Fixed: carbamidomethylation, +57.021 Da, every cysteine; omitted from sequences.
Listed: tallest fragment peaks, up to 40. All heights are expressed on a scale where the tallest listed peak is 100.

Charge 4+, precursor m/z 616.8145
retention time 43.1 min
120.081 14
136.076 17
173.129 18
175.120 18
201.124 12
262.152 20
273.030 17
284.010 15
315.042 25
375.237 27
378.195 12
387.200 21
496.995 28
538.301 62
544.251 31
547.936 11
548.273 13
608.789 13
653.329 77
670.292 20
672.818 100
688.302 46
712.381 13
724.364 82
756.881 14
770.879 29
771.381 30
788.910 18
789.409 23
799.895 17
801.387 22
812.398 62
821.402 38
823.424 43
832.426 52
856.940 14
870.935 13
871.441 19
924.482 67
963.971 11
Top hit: GNRTDGSISGDRQPVTVADYISR - 0.99
PTMs: none; Elemental formula: C101H166N34O38; Error: +7.6 ppm; Explained intensity: 80%; From protein: RNA-binding protein FXR2 (FXR2, P51116)
Interpreted peaks: 175.120 [y1], 262.152 [y2], 375.237 [y3], 538.301 [y4], 653.329 [y5], 724.364 [y6], 924.482 [y8], 788.910 [y14^2], 832.426 [y15^2], 544.251 [b5], 688.302 [b7], 801.387 [b8], 608.789 [b12^2], 672.818 [b13^2], 770.879 [b15^2], 821.402 [b16^2], 547.936 [b16^3], 870.935 [b17^2], 963.971 [b19^2], 670.292 [b7-H2O], 812.398 [b16-H2O^2], 173.129 [int(SI-CO)], 201.124 [int(SI)], 136.076 [imm. Y], 548.273 [b16^3 isotope], 771.381 [b15^2 isotope], 789.409 [y14^2 isotope], 871.441 [b17^2 isotope]

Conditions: The material is from Homo sapiens. The protease used was trypsin. Fragmented by HCD.